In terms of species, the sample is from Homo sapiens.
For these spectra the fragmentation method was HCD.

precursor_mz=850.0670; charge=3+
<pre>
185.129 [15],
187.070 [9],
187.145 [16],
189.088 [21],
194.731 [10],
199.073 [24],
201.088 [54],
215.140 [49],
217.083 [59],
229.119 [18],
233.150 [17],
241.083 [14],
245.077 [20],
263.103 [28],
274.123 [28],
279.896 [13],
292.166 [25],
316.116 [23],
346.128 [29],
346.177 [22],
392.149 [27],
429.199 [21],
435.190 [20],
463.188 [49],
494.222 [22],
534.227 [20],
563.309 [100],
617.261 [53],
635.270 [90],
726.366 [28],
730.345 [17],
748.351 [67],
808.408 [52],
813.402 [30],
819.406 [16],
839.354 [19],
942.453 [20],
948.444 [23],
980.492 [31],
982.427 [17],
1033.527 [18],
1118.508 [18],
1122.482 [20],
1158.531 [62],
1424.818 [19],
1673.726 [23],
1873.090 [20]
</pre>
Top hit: TAFDEAIAELDTLSEESYKDSTL
ID confidence: 0.90
PTMs: none | Chemical formula: C110H170N24O45 | Calculated monoisotopic mass: 2547.1752 Da | Explained intensity: 72% | Stretches of unproven order: T1-D4, E5-A6, L10-L13, S14-E15, K19-S21, T22-L23
Peak identities: y2 at 233.150; y5 at 563.309; y6 at 726.366; y7 at 813.402; y8 at 942.453; y10 at 1158.531; b4 at 435.190; b6 at 635.270; b7 at 748.351; b8 at 819.406; b9 at 948.444; y2-H2O at 215.140; b6-H2O at 617.261; b7-H2O at 730.345; a3 at 292.166; int(AI) at 185.129; int(ST) at 189.088; int(DT-H2O) at 199.073; int(EA) at 201.088; int(DT) at 217.083; int(LD) at 229.119; int(DE) at 245.077; int(FD) at 263.103; int(DEA) at 316.116; int(SEE) at 346.128; int(FDE) at 392.149; int(DEAI) at 429.199; int(AFDE) at 463.188